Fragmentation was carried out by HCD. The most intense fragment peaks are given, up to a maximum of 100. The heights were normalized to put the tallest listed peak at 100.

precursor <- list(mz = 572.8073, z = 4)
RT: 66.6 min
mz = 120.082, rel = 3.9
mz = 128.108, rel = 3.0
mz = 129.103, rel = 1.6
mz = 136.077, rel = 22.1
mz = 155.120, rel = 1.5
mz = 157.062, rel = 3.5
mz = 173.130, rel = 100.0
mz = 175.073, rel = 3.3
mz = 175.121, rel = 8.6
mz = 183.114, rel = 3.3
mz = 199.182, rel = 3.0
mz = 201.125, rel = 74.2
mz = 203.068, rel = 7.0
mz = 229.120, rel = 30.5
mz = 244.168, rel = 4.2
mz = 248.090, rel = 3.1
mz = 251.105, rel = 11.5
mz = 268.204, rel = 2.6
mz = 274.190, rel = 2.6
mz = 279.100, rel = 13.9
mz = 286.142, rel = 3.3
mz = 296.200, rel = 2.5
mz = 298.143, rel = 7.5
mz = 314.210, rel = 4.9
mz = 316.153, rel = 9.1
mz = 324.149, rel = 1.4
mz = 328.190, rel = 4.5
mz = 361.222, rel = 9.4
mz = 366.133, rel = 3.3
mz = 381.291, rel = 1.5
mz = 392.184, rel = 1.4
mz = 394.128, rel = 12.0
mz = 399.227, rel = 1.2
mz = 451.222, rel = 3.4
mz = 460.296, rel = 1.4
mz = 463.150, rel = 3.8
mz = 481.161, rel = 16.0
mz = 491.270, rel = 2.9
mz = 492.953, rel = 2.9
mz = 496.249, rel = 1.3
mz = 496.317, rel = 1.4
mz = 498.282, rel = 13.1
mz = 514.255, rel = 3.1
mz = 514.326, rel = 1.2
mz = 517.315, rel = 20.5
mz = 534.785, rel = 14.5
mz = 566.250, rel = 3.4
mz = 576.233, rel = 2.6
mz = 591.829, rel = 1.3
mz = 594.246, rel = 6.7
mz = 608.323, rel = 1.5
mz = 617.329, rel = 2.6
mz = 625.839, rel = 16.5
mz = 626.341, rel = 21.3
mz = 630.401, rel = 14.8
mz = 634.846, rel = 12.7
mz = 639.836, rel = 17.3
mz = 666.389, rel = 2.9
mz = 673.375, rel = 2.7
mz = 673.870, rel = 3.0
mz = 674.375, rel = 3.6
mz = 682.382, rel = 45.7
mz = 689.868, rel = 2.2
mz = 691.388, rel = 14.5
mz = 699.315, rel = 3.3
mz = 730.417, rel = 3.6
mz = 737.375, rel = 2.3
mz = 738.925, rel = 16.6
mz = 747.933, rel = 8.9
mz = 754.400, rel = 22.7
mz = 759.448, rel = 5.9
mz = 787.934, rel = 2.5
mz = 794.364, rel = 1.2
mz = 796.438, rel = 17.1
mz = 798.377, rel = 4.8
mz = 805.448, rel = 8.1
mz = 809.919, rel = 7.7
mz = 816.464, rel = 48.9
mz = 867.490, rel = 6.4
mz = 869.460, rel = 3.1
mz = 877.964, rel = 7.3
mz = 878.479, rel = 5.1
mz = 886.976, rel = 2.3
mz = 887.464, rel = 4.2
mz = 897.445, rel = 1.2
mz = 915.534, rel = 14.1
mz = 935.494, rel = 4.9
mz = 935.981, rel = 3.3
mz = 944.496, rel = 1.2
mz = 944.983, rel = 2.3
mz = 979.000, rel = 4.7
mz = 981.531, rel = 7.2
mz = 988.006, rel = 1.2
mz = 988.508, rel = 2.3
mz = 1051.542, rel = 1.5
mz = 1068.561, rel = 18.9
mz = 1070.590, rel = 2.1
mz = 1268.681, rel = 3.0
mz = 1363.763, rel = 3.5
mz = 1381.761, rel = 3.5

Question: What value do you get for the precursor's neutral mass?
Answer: Using (m/z − 1.00728) × 4, the mass is 2287.200 Da.

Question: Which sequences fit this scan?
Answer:
1. SLLSDYDILSLSNIQQHSVR (confidence 99%)

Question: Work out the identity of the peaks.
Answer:
175.121	y1
274.190	y2
361.222	y3
498.282	y4
626.341	y5
754.400	y6
867.490	y7
981.531	y8
491.270	y8++
1068.561	y9
534.785	y9++
1268.681	y11
634.846	y11++
1381.761	y12
691.388	y12++
747.933	y13++
805.448	y14++
886.976	y15++
944.496	y16++
988.006	y17++
201.125	b2
314.210	b3
794.364	b7
737.375	y6-NH3
1051.542	y9-NH3
625.839	y11-H2O++
1363.763	y12-H2O
682.382	y12-H2O++
738.925	y13-H2O++
796.438	y14-H2O++
877.964	y15-H2O++
935.494	y16-H2O++
935.981	y16-NH3++
979.000	y17-H2O++
183.114	b2-H2O
296.200	b3-H2O
173.130	a2
175.073	int SD-CO
203.068	int SD
229.120	int DI
251.105	int DY-CO
279.100	int DY
298.143	int LSD-H2O
316.153	int LSD
366.133	int SDY
392.184	int YDI
394.128	int DYD
481.161	int SDYD
136.077	imm Y
988.508	y17++ iso1